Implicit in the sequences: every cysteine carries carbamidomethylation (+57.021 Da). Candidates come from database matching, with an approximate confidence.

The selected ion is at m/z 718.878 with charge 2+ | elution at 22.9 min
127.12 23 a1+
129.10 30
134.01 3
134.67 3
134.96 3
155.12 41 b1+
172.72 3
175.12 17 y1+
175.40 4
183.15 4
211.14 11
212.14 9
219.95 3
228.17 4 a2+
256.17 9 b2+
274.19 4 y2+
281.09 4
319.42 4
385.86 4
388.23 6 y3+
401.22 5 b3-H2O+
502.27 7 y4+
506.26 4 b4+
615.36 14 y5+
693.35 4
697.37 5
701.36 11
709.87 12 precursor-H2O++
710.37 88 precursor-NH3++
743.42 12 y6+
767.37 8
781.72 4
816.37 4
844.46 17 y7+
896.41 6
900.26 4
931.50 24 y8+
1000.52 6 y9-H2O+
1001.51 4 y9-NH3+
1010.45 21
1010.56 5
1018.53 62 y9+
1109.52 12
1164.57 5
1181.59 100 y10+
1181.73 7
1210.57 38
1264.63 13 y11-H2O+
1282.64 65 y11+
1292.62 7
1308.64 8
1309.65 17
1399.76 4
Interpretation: [Delta:H(2)C(2)]-KTYSSTQLNNVR
Reliability: probable
Modified residues: an acetaldehyde adduct on the N-terminus
Monoisotopic mass: 1435.7419 Da
Matched intensity: 68%
Bond coverage: 11 of 11
From protein: VWFA domain-containing protein (Fjoh_2058, A5FI82)
Observed mass: 1435.741 Da
Order not shown by the fragments: none

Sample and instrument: Derived from Flavobacterium johnsoniae UW101. Sample details: strain: UW101; extract: SDS-PAGE gel bands, trypsin digest. Proteins were proteolysed with trypsin. Data acquired on Orbitrap Fusion Lumos.